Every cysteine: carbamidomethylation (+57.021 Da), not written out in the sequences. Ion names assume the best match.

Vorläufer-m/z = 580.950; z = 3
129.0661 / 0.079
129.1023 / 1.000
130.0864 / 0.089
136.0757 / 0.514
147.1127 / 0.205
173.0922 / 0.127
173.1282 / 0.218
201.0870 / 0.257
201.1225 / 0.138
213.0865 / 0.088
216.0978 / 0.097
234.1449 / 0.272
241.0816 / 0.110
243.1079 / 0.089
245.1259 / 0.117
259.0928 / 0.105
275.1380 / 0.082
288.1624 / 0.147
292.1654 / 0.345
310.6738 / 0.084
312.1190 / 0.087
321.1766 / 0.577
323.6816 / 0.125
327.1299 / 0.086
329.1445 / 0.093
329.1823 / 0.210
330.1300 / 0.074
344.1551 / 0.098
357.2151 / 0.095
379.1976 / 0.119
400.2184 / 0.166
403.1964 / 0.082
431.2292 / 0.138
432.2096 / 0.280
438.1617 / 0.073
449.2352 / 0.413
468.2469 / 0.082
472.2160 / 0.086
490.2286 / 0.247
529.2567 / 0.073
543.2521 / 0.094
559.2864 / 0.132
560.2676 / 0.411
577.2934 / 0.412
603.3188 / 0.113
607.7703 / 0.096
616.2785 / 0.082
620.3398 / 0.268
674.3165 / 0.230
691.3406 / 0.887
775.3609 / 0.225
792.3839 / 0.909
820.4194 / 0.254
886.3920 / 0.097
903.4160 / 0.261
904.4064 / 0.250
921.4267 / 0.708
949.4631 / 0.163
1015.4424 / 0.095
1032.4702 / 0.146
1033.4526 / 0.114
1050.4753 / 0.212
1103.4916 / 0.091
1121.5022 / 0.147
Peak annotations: y1+ 147.11; y2+ 234.14; y3+ 321.18; y4+ 449.24; y5+ 577.29; y6+ 691.34; y7+ 792.38; y8+ 921.43; y9+ 1050.48; y10+ 1121.50; b2+ 292.17; b3+ 379.20; b5+ 620.34; b5++ 310.67; b7+ 820.42; b8+ 949.46; y1-H2O+ 129.10; y1-NH3+ 130.09; y4-H2O+ 431.23; y4-NH3+ 432.21; y5-H2O+ 559.29; y5-NH3+ 560.27; y6-NH3+ 674.32; y7-NH3+ 775.36; y8-H2O+ 903.42; y8-NH3+ 904.41; y10-H2O+ 1103.49; y11-H2O++ 616.28; b2-NH3+ 275.14; b5-NH3+ 603.32; internal AE-CO 173.09; internal SL-CO 173.13; internal AE 201.09; internal SL 201.12; internal TN 216.10; internal EE-H2O 241.08; internal NQ 243.11; internal EE 259.09; internal AEE-H2O 312.12; internal QAE 329.14; internal SLQ 329.18; internal AEE 330.13; internal TNQ 344.16; internal SLQA 400.22; internal TNQQ 472.22; Y immonium 136.08
Possible identities:
* YKSLQAEETNQQSSK, 99%
Mods: none | Molecular formula: C72H117N21O29 | Matched intensity: 86% | Cleavages seen: 12 of 14 | Order taken from the database: Y1-K2, L4-Q5

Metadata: Sample conditions: run type: standard. The experiment used HCD for fragmentation. The sample consists of synthetic peptides.